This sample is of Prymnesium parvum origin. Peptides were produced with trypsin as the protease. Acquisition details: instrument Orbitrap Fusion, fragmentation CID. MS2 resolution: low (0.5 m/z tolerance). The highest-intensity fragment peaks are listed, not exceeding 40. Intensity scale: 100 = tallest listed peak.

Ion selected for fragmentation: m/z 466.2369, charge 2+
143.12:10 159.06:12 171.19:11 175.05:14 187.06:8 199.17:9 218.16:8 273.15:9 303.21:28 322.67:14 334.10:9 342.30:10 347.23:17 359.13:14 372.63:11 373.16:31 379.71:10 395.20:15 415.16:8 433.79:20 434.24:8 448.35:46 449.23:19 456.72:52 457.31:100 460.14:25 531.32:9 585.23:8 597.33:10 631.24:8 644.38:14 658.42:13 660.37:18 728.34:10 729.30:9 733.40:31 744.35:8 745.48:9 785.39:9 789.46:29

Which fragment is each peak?
218.16 -> y2, 347.23 -> y3, 531.32 -> y5, 660.37 -> y6, 789.46 -> y7, 395.20 -> y7^2, 143.12 -> b2, 585.23 -> b6, 785.39 -> b8, 373.16 -> a4, 457.31 -> precursor-18^2

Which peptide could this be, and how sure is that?
AAEEALEAK, probability 99%